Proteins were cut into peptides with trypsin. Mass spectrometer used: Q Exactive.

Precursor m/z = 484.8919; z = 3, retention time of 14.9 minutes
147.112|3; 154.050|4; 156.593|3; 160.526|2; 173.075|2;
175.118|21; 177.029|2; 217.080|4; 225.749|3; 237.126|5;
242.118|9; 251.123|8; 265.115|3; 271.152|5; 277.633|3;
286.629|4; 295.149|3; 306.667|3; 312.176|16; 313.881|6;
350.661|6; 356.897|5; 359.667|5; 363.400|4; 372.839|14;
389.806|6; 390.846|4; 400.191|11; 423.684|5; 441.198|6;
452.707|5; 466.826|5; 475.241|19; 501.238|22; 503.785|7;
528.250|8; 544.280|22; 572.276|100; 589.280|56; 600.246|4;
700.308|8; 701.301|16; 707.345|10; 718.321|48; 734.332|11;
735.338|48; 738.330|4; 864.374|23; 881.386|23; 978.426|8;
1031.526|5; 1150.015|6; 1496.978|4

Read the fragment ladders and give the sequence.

The precursor is at m/z 484.8919, its charge is 3+, and its neutral mass is 1451.654 Da.

Reading from the C-terminal end, the y series starts at water plus a proton (19.018):
y1 175.118: +156.100 = R
y2 312.176: +137.058 = H
y3 475.241: +163.065 = Y
y4 589.280: +114.039 = N
y5 718.321: +129.041 = E
y6 881.386: +163.065 = Y
Whole peptide (MH+) minus the last y ion: 571.28 = a gap, left open

b ladder, starting at 1.007 for a proton, read from the N-terminus:
b2 271.152: +270.145 = perhaps N + R (order unknown)
b3 400.191: +129.039 = E
b4 501.238: +101.047 = T
b5 572.276: +71.038 = A
b6 735.338: +163.062 = Y
b7 864.374: +129.036 = E
b8 978.426: +114.052 = N
Last b -> MH+ - H2O (whole peptide): 456.22 = a gap, left open

Result: {270.145}ETAYENYHR, incomplete where a mass is shown.

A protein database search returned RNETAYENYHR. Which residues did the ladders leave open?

270.145 = RN (calculated 270.144)
The whole peptide comes to 1451.654 Da, against 1451.654 measured.

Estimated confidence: high, 99%
Peaks accounted for: 572.276 b5, 589.280 y4, 735.338 b6, 718.321 y5, 864.374 b7, 881.386 y6, 501.238 b4, 544.280 a5, 175.118 y1, 475.241 y3, 312.176 y2, 701.301 y5-NH3, 400.191 b3, 707.345 a6, 242.118 b4-H2O(2+), 700.308 y5-H2O, 251.123 b4(2+), 978.426 b8, 350.661 y5-H2O(2+), 441.198 y6(2+), 423.684 b7-H2O(2+), 359.667 y5(2+), 271.152 b2, 286.629 y4-NH3(2+), 277.633 b5-H2O(2+), 295.149 y4(2+), 156.593 y2(2+)